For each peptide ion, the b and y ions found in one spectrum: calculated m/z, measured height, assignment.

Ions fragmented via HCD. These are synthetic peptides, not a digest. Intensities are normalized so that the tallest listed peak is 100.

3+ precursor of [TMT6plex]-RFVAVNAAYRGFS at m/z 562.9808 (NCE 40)
106.050 13 y_1
193.639 34 b_1++
253.118 5 y_2
267.173 18 b_2++
316.708 24 b_3++
352.226 52 b_4++
386.271 12 b_1
401.760 26 b_5++
458.782 100 b_6++
466.241 11 y_4
494.301 74 b_7++
529.819 78 b_8++
533.340 4 b_2
611.351 14 b_9++
629.304 35 y_5
632.408 17 b_3
700.341 50 y_6
703.445 38 b_4
771.378 47 y_7
802.514 14 b_5
885.421 59 y_8
916.557 10 b_6
984.490 14 y_9
987.594 5 b_7
1055.527 6 y_10
1058.631 9 b_8
1154.595 4 y_11

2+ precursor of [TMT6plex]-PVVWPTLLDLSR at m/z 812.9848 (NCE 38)
175.119 41 y_1
262.151 9 y_2
327.223 5 b_1
375.235 100 y_3
426.291 76 b_2
490.262 6 y_4
525.360 70 b_3
603.346 2 y_5
711.439 26 b_4
716.430 2 y_6
817.478 2 y_7
909.540 5 b_6
914.531 25 y_8
1022.624 3 b_7
1100.610 16 y_9
1135.708 1 b_8
1199.678 9 y_10
1250.735 4 b_9
1298.747 3 y_11
1450.851 1 b_11

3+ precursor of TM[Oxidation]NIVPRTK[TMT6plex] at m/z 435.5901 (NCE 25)
249.090 8 b_2
363.133 3 b_3
365.742 16 y_4++
376.276 3 y_1
415.276 22 y_5++
471.819 17 y_6++
476.217 2 b_4
477.323 1 y_2
528.840 100 y_7++
602.358 11 y_8++

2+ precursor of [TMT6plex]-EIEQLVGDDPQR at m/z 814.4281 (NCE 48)
175.119 67 y_1
303.178 7 y_2
359.213 68 b_1
400.230 100 y_3
472.297 18 b_2
515.257 2 y_4
601.339 26 b_3
729.398 18 b_4
842.482 3 b_5

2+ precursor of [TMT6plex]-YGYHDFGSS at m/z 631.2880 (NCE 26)
193.082 3 y_2
250.103 2 y_3
375.692 11 b_4++
393.234 1 b_1
397.172 4 y_4
433.206 100 b_5++
450.255 2 b_2
506.740 39 b_6++
512.199 2 y_5
535.251 63 b_7++
578.767 38 b_8++
613.318 22 b_3
649.258 4 y_6
750.377 18 b_4
865.404 21 b_5
1012.473 2 b_6
1069.494 2 b_7

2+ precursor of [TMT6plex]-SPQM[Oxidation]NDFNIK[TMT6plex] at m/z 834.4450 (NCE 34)
317.202 100 b_1
376.276 73 y_1
414.255 1 b_2
489.360 23 y_2
542.314 16 b_3
603.403 21 y_3
676.348 9 y_9++
689.349 2 b_4
750.471 41 y_4
865.498 9 y_5
918.419 6 b_6
979.541 10 y_6
1065.487 1 b_7
1126.576 1 y_7
1179.530 3 b_8
1292.614 2 b_9
1351.688 4 y_9

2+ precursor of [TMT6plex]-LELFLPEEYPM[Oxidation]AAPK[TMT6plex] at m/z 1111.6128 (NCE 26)
343.254 4 b_1
472.297 5 b_2
473.328 60 y_2
544.366 5 y_3
585.381 11 b_3
689.350 3 y_10++
732.449 33 b_4
845.533 100 b_5
859.491 15 y_6
1022.554 6 y_7
1200.671 11 b_8
1363.735 28 b_9
1377.692 66 y_10
1490.776 11 y_11
1749.897 25 b_13
1750.929 16 y_13

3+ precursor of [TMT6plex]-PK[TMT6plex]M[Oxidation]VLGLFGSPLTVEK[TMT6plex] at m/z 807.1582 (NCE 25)
376.276 10 y_1
458.289 33 y_6++
465.796 5 b_4++
501.805 6 y_7++
505.318 20 y_2
522.338 18 b_5++
530.316 1 y_8++
550.849 6 b_6++
603.850 6 y_9++
604.387 14 y_3
607.391 32 b_7++
660.392 2 y_10++
680.925 45 b_8++
688.903 1 y_11++
705.434 18 y_4
709.436 23 b_9++
752.952 100 b_10++
801.478 37 b_11++
818.518 6 y_5
858.020 18 b_12++
908.544 15 b_13++
915.571 62 y_6
930.585 1 b_4
958.078 9 b_14++
1002.603 10 y_7
1022.599 10 b_15++
1043.669 3 b_5
1059.625 28 y_8
1100.690 3 b_6
1206.693 14 y_9
1213.774 5 b_7
1319.777 2 y_10
1360.843 2 b_8
1376.799 7 y_11
1417.864 3 b_9
1489.883 3 y_12
1504.896 12 b_10

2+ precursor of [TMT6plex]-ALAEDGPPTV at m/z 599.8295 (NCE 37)
219.134 3 y_2
301.207 11 b_1
316.187 11 y_3
413.239 15 y_4
414.291 21 b_2
485.328 34 b_3
614.371 18 b_4
729.398 30 b_5
786.419 100 b_6
883.472 3 b_7